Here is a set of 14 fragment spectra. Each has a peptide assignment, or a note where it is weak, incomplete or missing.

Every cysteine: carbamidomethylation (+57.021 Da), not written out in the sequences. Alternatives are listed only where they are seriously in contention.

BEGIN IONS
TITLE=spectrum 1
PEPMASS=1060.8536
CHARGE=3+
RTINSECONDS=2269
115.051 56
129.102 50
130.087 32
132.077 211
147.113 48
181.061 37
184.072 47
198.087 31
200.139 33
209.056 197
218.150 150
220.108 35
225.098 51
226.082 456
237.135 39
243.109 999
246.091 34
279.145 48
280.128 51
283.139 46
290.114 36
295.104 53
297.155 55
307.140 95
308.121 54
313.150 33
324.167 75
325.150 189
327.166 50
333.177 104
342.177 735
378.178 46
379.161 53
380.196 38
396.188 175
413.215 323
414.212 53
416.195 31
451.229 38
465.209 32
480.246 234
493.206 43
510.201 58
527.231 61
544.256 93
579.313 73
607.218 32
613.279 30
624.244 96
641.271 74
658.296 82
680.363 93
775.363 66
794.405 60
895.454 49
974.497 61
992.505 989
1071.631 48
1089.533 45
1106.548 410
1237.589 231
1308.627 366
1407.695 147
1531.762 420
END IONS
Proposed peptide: (ac)-AFTDTERLIGDAAKNQVAMNPTNTVFDAK, probability 0.80; or AFTDTERLIGDAAK(ac)NQVAMNPTNTVFDAK, probability 0.05
Same sequence; the site is what is uncertain.
Protein: Heat shock cognate 71 kDa protein (HSPA8, P11142)
Fragment annotation (first sequence): 147.113 (y1 +K) | 218.150 (y2 +A) | 333.177 (y3 +D) | 480.246 (y4 +F) | 579.313 (y5 +V) | 680.363 (y6 +T) | 794.405 (y7 +N) | 895.454 (y8 +T) | 992.505 (y9 +P) | 1106.548 (y10 +N) | 1237.589 (y11 +M) | 1308.627 (y12 +A) | 1407.695 (y13 +V) | 129.102 (y1-H2O) | 130.087 (y1-NH3) | 200.139 (y2-H2O) | 974.497 (y9-H2O) | 243.109 (internal-NQ) | 246.091 (internal-MN) | 313.150 (internal-NPT) | 342.177 (internal-NQV) | 413.215 (internal-NQVA) | 416.195 (internal-VAMN)

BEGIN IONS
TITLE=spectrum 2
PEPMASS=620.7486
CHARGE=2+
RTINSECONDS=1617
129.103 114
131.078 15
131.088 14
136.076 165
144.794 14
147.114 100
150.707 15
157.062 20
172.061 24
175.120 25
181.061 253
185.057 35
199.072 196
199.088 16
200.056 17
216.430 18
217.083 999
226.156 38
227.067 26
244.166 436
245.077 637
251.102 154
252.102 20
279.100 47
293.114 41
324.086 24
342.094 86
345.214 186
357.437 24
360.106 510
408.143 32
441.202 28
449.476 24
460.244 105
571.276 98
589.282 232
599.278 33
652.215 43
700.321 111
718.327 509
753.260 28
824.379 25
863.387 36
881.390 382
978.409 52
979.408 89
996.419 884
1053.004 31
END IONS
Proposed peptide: DEDYEEDTPK, probability 0.99
Modifications: none; Elemental formula: C51H73N11O25; Calculated mass: 1239.4779 Da; Protein: Zinc finger protein ubi-d4 (DPF2, Q92785)
Fragment annotation: 147.114 (y1 +K) | 244.166 (y2 +P) | 345.214 (y3 +T) | 460.244 (y4 +D) | 589.282 (y5 +E) | 718.327 (y6 +E) | 881.390 (y7 +Y) | 441.202 (y7^2) | 996.419 (y8 +D) | 245.077 (b2 +DE) | 360.106 (b3 +D) | 652.215 (b5 +YE) | 129.103 (y1-H2O) | 226.156 (y2-H2O) | 571.276 (y5-H2O) | 700.321 (y6-H2O) | 863.387 (y7-H2O) | 978.409 (y8-H2O) | 227.067 (b2-H2O) | 342.094 (b3-H2O) | 217.083 (a2) | 251.102 (internal-DY-CO) | 279.100 (internal-DY) | 293.114 (internal-YE) | 408.143 (internal-EDY) | 136.076 (imm. Y)

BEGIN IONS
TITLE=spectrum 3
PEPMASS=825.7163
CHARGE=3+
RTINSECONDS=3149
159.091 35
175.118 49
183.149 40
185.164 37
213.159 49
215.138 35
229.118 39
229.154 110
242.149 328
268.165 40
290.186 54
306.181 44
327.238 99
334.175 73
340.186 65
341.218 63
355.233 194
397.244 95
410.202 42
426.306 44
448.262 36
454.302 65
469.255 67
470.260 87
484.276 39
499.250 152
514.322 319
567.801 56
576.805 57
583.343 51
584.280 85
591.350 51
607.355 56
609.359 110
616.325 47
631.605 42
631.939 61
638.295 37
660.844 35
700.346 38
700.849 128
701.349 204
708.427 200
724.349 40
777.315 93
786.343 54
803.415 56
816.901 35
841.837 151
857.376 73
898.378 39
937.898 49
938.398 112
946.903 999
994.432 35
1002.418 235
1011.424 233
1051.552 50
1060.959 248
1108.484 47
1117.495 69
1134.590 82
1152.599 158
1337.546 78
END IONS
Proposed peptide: AGIIVEPIQ(deam)SEGGDNHASDDFFR, probability 0.99
Modifications: deamidation on Q9; Elemental formula: C107H159N29O39; Calculated mass: 2474.1350 Da; Protein: 4-aminobutyrate aminotransferase, mitochondrial (ABAT, P80404)
Fragment annotation: 175.118 (y1 +R) | 469.255 (y3 +FF) | 584.280 (y4 +D) | 786.343 (y6 +SD) | 857.376 (y7 +A) | 994.432 (y8 +H) | 1108.484 (y9 +N) | 1337.546 (y12 +GGD) | 777.315 (y14^2 +SE) | 841.837 (y15^2 +Q(deam)) | 898.378 (y16^2 +I) | 946.903 (y17^2 +P) | 1011.424 (y18^2 +E) | 1060.959 (y19^2 +V) | 1117.495 (y20^2 +I) | 242.149 (b3 +AGI) | 355.233 (b4 +I) | 454.302 (b5 +V) | 583.343 (b6 +E) | 937.898 (y17-H2O^2) | 938.398 (y17-NH3^2) | 1002.418 (y18-H2O^2) | 327.238 (a4) | 426.306 (a5) | 185.164 (internal-IV-CO) | 213.159 (internal-IV) | 229.118 (internal-VE) | 340.186 (internal-EPI)

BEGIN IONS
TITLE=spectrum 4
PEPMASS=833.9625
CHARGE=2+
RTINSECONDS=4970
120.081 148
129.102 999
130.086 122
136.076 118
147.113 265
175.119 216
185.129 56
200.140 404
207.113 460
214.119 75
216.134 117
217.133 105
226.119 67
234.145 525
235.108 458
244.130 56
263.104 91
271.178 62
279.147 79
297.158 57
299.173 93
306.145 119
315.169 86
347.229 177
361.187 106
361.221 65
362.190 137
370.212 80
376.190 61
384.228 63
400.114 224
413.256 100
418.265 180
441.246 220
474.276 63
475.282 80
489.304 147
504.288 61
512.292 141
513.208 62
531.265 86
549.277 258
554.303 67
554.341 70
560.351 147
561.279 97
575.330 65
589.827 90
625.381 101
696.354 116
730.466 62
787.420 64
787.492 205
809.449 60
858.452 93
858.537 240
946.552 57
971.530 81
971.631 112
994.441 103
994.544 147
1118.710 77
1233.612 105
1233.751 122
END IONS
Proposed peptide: SFAKDFLAGGIAAAISK, probability 0.99
Modifications: none; Elemental formula: C77H123N19O22; Calculated mass: 1665.9090 Da; Protein: ADP/ATP translocase 3 (SLC25A6, P12236)
Fragment annotation: 147.113 (y1 +K) | 234.145 (y2 +S) | 347.229 (y3 +I) | 418.265 (y4 +A) | 489.304 (y5 +A) | 235.108 (b2 +SF) | 306.145 (b3 +A) | 129.102 (y1-H2O) | 130.086 (y1-NH3) | 216.134 (y2-H2O) | 207.113 (a2) | 214.119 (internal-AAA) | 299.173 (internal-LAGG) | 315.169 (internal-AKD) | 376.190 (internal-DFL) | 120.081 (imm. F)

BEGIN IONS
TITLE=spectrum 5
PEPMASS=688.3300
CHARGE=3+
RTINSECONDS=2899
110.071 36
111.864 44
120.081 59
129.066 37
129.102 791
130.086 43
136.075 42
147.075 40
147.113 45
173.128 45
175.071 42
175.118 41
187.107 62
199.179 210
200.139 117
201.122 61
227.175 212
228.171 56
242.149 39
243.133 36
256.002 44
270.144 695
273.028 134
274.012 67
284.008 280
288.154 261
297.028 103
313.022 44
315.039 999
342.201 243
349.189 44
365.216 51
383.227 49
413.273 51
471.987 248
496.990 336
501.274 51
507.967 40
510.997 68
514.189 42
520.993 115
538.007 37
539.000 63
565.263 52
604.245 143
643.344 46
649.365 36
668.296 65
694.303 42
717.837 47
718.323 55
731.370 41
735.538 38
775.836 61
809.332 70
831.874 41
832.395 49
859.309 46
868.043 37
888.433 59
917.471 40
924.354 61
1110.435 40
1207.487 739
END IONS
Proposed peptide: SSILLDVKPWDDETDMAK, probability 0.90
Modifications: none; Elemental formula: C90H143N21O32S; Calculated mass: 2061.9929 Da
Fragment annotation: 147.113 (y1 +K) | 349.189 (y3 +MA) | 565.263 (y5 +TD) | 694.303 (y6 +E) | 809.332 (y7 +D) | 924.354 (y8 +D) | 1110.435 (y9 +W) | 1207.487 (y10 +P) | 604.245 (y10^2) | 668.296 (y11^2 +K) | 717.837 (y12^2 +V) | 831.874 (y14^2 +LD) | 888.433 (y15^2 +L) | 175.071 (b2 +SS) | 288.154 (b3 +I) | 129.102 (y1-H2O) | 130.086 (y1-NH3) | 200.139 (y2-H2O) | 201.122 (y2-NH3) | 270.144 (b3-H2O) | 383.227 (b4-H2O) | 147.075 (a2) | 342.201 (internal-LLD) | 514.189 (internal-PWDD)

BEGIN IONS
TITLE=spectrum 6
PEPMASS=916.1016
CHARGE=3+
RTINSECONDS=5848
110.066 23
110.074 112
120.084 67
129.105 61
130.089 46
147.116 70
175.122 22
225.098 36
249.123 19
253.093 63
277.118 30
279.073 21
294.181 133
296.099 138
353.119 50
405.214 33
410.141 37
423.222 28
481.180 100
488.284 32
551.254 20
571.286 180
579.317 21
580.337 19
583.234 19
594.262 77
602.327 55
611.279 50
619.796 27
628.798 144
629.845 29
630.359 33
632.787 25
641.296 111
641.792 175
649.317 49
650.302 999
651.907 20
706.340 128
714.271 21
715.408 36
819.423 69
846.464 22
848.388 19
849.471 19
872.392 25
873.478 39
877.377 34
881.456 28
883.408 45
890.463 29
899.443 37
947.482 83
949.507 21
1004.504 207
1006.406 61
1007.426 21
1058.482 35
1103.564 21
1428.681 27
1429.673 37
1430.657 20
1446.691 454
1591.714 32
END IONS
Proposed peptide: (pyro)-QEFRASFNHFDKDHGGALGPEEFK, probability 0.90
Modifications: cyclisation to pyroglutamate on the N-terminus; Elemental formula: C124H172N34O38; Calculated mass: 2745.2572 Da; Protein: Alpha-actinin-4 (ACTN4, O43707)
Fragment annotation: 294.181 (y2 +FK) | 423.222 (y3 +E) | 649.317 (y5 +PE) | 706.340 (y6 +G) | 819.423 (y7 +L) | 890.463 (y8 +A) | 947.482 (y9 +G) | 1004.504 (y10 +G) | 571.286 (y11^2 +H) | 628.798 (y12^2 +D) | 405.214 (y3-H2O) | 619.796 (y12-H2O^2)

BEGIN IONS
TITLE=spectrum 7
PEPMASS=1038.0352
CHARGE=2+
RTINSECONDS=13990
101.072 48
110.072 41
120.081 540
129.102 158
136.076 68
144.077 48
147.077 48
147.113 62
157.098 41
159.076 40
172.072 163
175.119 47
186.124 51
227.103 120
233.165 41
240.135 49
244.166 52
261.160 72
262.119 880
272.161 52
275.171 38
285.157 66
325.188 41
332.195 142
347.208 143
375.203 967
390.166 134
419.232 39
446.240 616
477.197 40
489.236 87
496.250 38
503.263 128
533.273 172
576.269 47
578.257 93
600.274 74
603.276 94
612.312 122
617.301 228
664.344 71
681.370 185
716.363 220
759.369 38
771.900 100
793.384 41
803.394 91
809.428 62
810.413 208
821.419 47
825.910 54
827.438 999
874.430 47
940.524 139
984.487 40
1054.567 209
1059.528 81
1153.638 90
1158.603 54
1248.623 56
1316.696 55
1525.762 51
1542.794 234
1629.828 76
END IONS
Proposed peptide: (carb)-AFLASPEYVNLPINGNGKQ, probability 0.99
Modifications: carbamylation on the N-terminus; Elemental formula: C93H143N25O29; Calculated mass: 2074.0484 Da; Protein: Glutathione S-transferase P (GSTP1, P09211)
Fragment annotation: 147.077 (y1 +Q) | 275.171 (y2 +K) | 332.195 (y3 +G) | 503.263 (y5 +GN) | 617.301 (y6 +N) | 827.438 (y8 +PI) | 940.524 (y9 +L) | 1054.567 (y10 +N) | 1153.638 (y11 +V) | 1316.696 (y12 +Y) | 1542.794 (y14 +PE) | 771.900 (y14^2) | 262.119 (b2 +(carb)-AF) | 375.203 (b3 +L) | 446.240 (b4 +A) | 533.273 (b5 +S) | 759.369 (b7 +PE) | 1248.623 (b11) | 1629.828 (b15) | 600.274 (y6-NH3) | 810.413 (y8-NH3) | 1525.762 (y14-NH3) | 612.312 (b6-H2O) | 347.208 (a3) | 144.077 (internal-NG-CO) | 159.076 (internal-AS) | 172.072 (internal-NG) | 186.124 (internal-GK) | 227.103 (internal-PE) | 233.165 (internal-FL-CO) | 261.160 (internal-FL) | 272.161 (internal-LAS) | 285.157 (internal-ING) | 325.188 (internal-NLP) | 390.166 (internal-PEY) | 419.232 (internal-FLAS) | 477.197 (internal-SPEY) | 489.236 (internal-PEYV) | 496.250 (internal-PINGN) | 603.276 (internal-PEYVN) | 716.363 (internal-PEYVNL) | 101.072 (imm. Q) | 120.081 (imm. F) | 136.076 (imm. Y)

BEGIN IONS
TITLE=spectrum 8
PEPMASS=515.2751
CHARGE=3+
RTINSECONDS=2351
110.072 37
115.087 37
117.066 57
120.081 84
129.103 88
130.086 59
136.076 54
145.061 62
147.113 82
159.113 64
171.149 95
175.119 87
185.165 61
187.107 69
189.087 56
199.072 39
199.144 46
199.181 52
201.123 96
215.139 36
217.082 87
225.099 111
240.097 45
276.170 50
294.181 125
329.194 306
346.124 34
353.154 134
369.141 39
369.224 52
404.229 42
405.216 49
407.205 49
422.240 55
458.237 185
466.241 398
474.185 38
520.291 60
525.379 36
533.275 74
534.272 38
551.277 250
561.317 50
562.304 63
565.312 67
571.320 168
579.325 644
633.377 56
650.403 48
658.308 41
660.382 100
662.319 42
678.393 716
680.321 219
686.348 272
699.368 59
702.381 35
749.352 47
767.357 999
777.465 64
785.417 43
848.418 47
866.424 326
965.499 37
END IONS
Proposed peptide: SHQLLVVSEEQFK, probability 0.99
Modifications: none; Elemental formula: C69H110N18O22; Calculated mass: 1542.8042 Da; Protein: LLGL scribble cell polarity complex component 2 (LLGL2, Q6P1M3)
Fragment annotation: 147.113 (y1 +K) | 294.181 (y2 +F) | 422.240 (y3 +Q) | 551.277 (y4 +E) | 680.321 (y5 +E) | 767.357 (y6 +S) | 866.424 (y7 +V) | 965.499 (y8 +V) | 225.099 (b2 +SH) | 353.154 (b3 +Q) | 466.241 (b4 +L) | 579.325 (b5 +L) | 678.393 (b6 +V) | 777.465 (b7 +V) | 129.103 (y1-H2O) | 130.086 (y1-NH3) | 276.170 (y2-H2O) | 404.229 (y3-H2O) | 405.216 (y3-NH3) | 533.275 (y4-H2O) | 662.319 (y5-H2O) | 749.352 (y6-H2O) | 848.418 (y7-H2O) | 561.317 (b5-H2O) | 562.304 (b5-NH3) | 660.382 (b6-H2O) | 650.403 (a6) | 159.113 (internal-VS-CO) | 171.149 (internal-VV-CO) | 187.107 (internal-VS) | 189.087 (internal-SE-CO) | 199.072 (internal-SE-H2O) | 199.144 (internal-VV) | 217.082 (internal-SE) | 346.124 (internal-SEE) | 474.185 (internal-SEEQ) | 110.072 (imm. H) | 120.081 (imm. F)

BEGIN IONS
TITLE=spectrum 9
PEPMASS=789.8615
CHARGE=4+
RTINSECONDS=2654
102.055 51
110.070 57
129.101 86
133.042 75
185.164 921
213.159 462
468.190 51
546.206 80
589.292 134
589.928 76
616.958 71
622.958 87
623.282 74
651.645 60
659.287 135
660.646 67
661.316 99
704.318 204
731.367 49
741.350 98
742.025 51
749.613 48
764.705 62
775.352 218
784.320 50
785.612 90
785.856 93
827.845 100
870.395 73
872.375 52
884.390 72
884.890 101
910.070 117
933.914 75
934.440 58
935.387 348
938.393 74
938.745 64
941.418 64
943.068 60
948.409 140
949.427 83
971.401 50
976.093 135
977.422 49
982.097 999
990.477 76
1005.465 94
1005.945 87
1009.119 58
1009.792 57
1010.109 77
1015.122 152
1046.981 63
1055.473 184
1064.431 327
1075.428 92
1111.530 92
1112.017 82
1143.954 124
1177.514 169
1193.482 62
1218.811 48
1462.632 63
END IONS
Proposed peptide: LVTDLTKVHTECCHGDLLECADDRADL, probability 0.99
Modifications: only the fixed ones; Elemental formula: C129H210N38O48S3; Calculated mass: 3155.4322 Da; Protein: Albumin (ALB, P02768)
Fragment annotation: 589.292 (y5) | 704.318 (y6 +D) | 775.352 (y7 +A) | 935.387 (y8 +C) | 468.190 (y8^2) | 1064.431 (y9 +E) | 1177.514 (y10 +L) | 1462.632 (y13 +GDL) | 1075.428 (y18^2) | 1143.954 (y19^2 +H) | 1193.482 (y20^2 +V) | 872.375 (y22^3 +TK) | 910.070 (y23^3 +L) | 948.409 (y24^3 +D) | 982.097 (y25^3 +T) | 1015.122 (y26^3 +V) | 213.159 (b2 +LV) | 933.914 (b16^2) | 622.958 (b16^3) | 990.477 (b17^2 +L) | 660.646 (b17^3) | 1111.530 (b19^2 +LE) | 741.350 (b19^3) | 1009.119 (b26^3) | 185.164 (a2) | 785.612 (prec-NH3^4) | 102.055 (imm. E) | 110.070 (imm. H) | 133.042 (imm. C(cam)) | 785.856 (prec-NH3^4+i)

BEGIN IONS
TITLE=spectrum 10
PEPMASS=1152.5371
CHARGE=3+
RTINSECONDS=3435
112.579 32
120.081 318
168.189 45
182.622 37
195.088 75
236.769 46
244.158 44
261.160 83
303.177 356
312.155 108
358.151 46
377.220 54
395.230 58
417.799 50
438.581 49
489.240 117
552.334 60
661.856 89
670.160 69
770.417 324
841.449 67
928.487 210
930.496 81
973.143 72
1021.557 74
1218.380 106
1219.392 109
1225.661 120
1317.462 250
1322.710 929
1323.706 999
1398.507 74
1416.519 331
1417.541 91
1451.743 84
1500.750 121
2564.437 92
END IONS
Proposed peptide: SPVEDDDDDDDVVFIESIQPPSISAPAIADQR, probability 0.90
Modifications: none; Elemental formula: C147H227N37O59; Calculated mass: 3454.5900 Da; Protein: Zinc finger MYM-type protein 5 (ZMYM5, Q9UJ78)
Fragment annotation: 303.177 (y2 +QR) | 489.240 (y4 +AD) | 770.417 (y7 +PAI) | 841.449 (y8 +A) | 928.487 (y9 +S) | 1225.661 (y12 +PSI) | 1322.710 (y13 +P) | 661.856 (y13^2) | 1218.380 (b11) | 1317.462 (b12 +V) | 1416.519 (b13 +V) | 1398.507 (b13-H2O) | 261.160 (internal-FI) | 395.230 (internal-PPSI) | 120.081 (imm. F) | 1219.392 (b11+i) | 1323.706 (y13+i)

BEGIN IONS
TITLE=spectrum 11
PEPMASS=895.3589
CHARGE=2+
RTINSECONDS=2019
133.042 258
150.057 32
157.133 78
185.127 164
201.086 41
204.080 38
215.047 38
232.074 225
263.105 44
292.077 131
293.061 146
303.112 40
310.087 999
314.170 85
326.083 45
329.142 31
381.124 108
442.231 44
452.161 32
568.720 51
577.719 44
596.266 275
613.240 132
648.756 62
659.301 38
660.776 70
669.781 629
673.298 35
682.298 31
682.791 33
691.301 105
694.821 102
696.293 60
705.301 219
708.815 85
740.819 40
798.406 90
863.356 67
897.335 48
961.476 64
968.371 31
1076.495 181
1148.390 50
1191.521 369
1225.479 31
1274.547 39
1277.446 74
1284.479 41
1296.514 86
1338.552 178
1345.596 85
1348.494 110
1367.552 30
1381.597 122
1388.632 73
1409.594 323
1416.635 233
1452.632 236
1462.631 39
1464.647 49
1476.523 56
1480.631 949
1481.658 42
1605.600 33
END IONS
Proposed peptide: LAEQAERYDDM(ox)AACM, probability 0.99
Modifications: oxidation on M11; Elemental formula: C71H112N20O28S3; Calculated mass: 1788.7117 Da; Protein: 14-3-3 protein zeta/delta (YWHAZ, P63104)
Fragment annotation: 150.057 (y1 +M) | 310.087 (y2 +C) | 381.124 (y3 +A) | 452.161 (y4 +A) | 1277.446 (y10) | 1348.494 (y11 +A) | 1605.600 (y13 +EQ) | 185.127 (b2 +LA) | 314.170 (b3 +E) | 442.231 (b4 +Q) | 798.406 (b7 +AER) | 961.476 (b8 +Y) | 1076.495 (b9 +D) | 1191.521 (b10 +D) | 596.266 (b10^2) | 1338.552 (b11 +M(ox)) | 669.781 (b11^2) | 1409.594 (b12 +A) | 705.301 (b12^2) | 1480.631 (b13 +A) | 740.819 (b13^2) | 292.077 (y2-H2O) | 660.776 (b11-H2O^2) | 1345.596 (b12-CH4SO) | 696.293 (b12-H2O^2) | 1416.635 (b13-CH4SO) | 1462.631 (b13-H2O) | 157.133 (a2) | 1381.597 (a12) | 1452.632 (a13) | 863.356 (prec-CH4SO^2) | 201.086 (internal-AE) | 204.080 (internal-AC-CO) | 232.074 (internal-AC) | 303.112 (internal-AAC) | 329.142 (internal-AEQ) | 133.042 (imm. C(cam))

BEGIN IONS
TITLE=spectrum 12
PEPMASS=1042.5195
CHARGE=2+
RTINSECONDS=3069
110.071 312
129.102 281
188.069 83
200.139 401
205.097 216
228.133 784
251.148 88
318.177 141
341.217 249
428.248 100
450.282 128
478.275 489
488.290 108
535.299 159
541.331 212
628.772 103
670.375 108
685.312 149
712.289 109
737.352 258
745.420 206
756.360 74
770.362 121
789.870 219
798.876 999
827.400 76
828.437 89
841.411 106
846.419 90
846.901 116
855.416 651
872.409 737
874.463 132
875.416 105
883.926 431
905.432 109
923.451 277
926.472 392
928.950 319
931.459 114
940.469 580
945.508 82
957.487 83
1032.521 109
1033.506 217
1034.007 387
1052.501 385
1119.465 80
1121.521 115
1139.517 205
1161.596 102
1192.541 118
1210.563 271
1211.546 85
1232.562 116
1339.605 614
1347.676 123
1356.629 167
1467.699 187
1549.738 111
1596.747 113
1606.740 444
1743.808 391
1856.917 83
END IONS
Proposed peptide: NIIHGSDSVESAEKEIGLW, probability 0.99
Modifications: none; Elemental formula: C91H142N24O32; Calculated mass: 2083.0222 Da; Protein: Nucleoside diphosphate kinase A (NME1, P15531)
Fragment annotation: 205.097 (y1 +W) | 318.177 (y2 +L) | 488.290 (y4 +IG) | 745.420 (y6 +KE) | 874.463 (y7 +E) | 945.508 (y8 +A) | 1032.521 (y9 +S) | 1347.676 (y12 +SVE) | 1549.738 (y14 +SD) | 1606.740 (y15 +G) | 1743.808 (y16 +H) | 872.409 (y16^2) | 1856.917 (y17 +I) | 928.950 (y17^2) | 228.133 (b2 +NI) | 341.217 (b3 +I) | 478.275 (b4 +H) | 535.299 (b5 +G) | 737.352 (b7 +SD) | 923.451 (b9 +SV) | 1052.501 (b10 +E) | 1139.517 (b11 +S) | 1210.563 (b12 +A) | 1339.605 (b13 +E) | 1467.699 (b14 +K) | 1596.747 (b15 +E) | 798.876 (b15^2) | 855.416 (b16^2 +I) | 883.926 (b17^2 +G) | 940.469 (b18^2 +L) | 905.432 (b9-H2O) | 1121.521 (b11-H2O) | 1192.541 (b12-H2O) | 789.870 (b15-H2O^2) | 846.419 (b16-H2O^2) | 846.901 (b16-NH3^2) | 875.416 (b17-NH3^2) | 931.459 (b18-H2O^2) | 200.139 (a2) | 450.282 (a4) | 1033.506 (prec-H2O^2) | 1034.007 (prec-NH3^2) | 251.148 (internal-IH) | 428.248 (internal-KEIG) | 110.071 (imm. H)

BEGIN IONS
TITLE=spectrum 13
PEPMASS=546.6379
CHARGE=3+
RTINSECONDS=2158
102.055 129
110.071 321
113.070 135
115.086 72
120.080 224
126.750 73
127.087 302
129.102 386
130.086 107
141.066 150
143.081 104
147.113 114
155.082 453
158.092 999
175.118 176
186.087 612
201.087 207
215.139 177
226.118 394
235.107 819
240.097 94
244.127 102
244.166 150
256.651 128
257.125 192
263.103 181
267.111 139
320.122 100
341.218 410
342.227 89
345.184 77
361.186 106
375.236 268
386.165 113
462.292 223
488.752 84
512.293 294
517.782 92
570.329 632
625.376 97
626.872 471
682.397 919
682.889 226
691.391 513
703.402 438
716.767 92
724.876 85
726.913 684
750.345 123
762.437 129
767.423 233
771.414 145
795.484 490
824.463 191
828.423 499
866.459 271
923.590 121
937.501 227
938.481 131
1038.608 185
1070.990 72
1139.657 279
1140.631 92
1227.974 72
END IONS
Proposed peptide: NAAEITDKLGLHSLR, probability 0.99
Modifications: none; Elemental formula: C70H120N22O23; Calculated mass: 1636.8897 Da
Fragment annotation: 175.118 (y1 +R) | 375.236 (y3 +SL) | 512.293 (y4 +H) | 256.651 (y4^2) | 625.376 (y5 +L) | 682.397 (y6 +G) | 795.484 (y7 +L) | 923.590 (y8 +K) | 462.292 (y8^2) | 1038.608 (y9 +D) | 1139.657 (y10 +T) | 570.329 (y10^2) | 626.872 (y11^2 +I) | 691.391 (y12^2 +E) | 726.913 (y13^2 +A) | 762.437 (y14^2 +A) | 186.087 (b2 +NA) | 257.125 (b3 +A) | 386.165 (b4 +E) | 682.889 (y12-NH3^2) | 240.097 (b3-NH3) | 938.481 (b9-H2O) | 158.092 (a2) | 115.086 (internal-AA-CO) | 143.081 (internal-AA) | 201.087 (internal-AE) | 215.139 (internal-IT) | 244.127 (internal-DK) | 102.055 (imm. E) | 110.071 (imm. H)

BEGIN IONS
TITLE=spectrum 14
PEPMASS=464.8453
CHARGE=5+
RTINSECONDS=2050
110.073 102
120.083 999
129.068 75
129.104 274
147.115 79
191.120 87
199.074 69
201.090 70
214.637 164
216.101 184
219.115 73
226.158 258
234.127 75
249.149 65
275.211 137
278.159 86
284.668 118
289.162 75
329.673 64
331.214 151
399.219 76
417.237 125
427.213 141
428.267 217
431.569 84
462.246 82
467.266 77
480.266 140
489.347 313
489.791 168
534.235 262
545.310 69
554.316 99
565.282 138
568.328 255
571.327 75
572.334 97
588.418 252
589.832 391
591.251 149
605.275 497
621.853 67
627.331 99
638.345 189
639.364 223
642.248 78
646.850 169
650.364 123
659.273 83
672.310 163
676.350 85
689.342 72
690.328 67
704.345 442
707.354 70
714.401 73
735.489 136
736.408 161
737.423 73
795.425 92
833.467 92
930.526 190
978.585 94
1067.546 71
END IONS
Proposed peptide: (ac)-EDEINKRTNAENEFVTIKK, probability 0.99
Modifications: acetylation on the N-terminus; Elemental formula: C99H162N28O36; Calculated mass: 2319.1707 Da; Protein: Keratin, type II cytoskeletal 1 (KRT1, P04264)
Fragment annotation: 147.115 (y1 +K) | 275.211 (y2 +K) | 489.347 (y4 +TI) | 588.418 (y5 +V) | 735.489 (y6 +F) | 978.585 (y8 +NE) | 489.791 (y8^2) | 554.316 (y9^2 +E) | 589.832 (y10^2 +A) | 646.850 (y11^2 +N) | 431.569 (y11^3) | 129.104 (y1-H2O) | 545.310 (y9-H2O^2) | 638.345 (y11-NH3^2) | 120.083 (imm. F)

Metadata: Organism(s): Homo sapiens. Fragmentation method: HCD.